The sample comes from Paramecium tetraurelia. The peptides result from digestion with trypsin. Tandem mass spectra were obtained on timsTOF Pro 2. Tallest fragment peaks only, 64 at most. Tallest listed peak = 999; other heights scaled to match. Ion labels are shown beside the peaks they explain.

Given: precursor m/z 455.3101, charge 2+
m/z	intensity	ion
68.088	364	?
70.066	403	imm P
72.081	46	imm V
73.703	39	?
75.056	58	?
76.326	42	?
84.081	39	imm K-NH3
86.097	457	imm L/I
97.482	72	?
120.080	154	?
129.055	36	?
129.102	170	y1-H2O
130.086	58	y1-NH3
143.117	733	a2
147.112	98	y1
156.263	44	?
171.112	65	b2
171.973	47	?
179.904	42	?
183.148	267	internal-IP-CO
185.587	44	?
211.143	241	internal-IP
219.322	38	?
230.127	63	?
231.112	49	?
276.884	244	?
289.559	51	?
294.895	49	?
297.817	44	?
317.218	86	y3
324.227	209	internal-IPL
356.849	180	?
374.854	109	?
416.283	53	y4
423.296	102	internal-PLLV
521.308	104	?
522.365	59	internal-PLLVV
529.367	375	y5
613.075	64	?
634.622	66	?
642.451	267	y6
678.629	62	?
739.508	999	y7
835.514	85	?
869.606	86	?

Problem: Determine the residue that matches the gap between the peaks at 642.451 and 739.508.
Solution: The distance between the peaks is 97.057, which fits the residue mass of proline (P), 97.053.

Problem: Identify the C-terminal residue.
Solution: Lysine (K).

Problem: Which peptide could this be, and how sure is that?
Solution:
1. GIPLLVVAK [very strong]

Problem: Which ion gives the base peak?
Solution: m/z 739.508 represents y7, namely the last 7 residues (PLLVVAK), charge 1+.

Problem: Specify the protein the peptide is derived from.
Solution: RRM domain-containing protein (GSPATT00018616001, A0DMZ4), residues 332 to 340; the same sequence is also encoded elsewhere (other genes: 3).